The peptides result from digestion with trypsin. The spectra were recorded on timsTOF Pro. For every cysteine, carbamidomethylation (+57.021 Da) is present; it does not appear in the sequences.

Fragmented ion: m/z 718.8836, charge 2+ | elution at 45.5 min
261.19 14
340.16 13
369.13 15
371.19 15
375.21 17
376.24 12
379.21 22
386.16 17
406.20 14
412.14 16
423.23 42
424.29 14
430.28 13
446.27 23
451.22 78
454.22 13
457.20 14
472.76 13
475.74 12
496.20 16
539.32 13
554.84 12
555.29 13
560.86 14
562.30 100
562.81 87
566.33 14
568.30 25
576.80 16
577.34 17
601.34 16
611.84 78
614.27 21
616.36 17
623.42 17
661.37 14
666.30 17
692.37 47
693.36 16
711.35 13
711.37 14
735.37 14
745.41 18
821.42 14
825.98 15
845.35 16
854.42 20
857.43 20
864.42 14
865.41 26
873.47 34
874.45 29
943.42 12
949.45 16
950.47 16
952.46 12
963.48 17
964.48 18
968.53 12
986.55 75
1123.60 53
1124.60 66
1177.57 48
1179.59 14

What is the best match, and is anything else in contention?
{"DVVHLQEQLDLK": "99%"}

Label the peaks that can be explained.
562.30 y9++; 611.84 y10++; 451.22 b4; 986.55 y8; 1124.60 y9 isotope; 1123.60 y9; 1177.57 b10; 692.37 b6; 423.23 a4; 873.47 y7; 379.21 internal HLQ; 745.41 y6; 386.16 internal QEQ; 616.36 y5; 949.45 b8; 371.19 internal LQE; 661.37 y11++; 821.42 b7; 968.53 y8-H2O

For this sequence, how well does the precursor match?
m/z calculated: 718.8908. Resulting error: -10.0 ppm.

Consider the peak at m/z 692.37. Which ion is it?
The ion b6 gives the peak at m/z 692.37; it corresponds to the first 6 residues (DVVHLQ), charge 1+.

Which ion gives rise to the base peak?
The identity of the m/z 562.30 peak is y9++: the last 9 residues (HLQEQLDLK), charge 2+.

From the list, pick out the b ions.
b4, b6, b7, b8 and b10.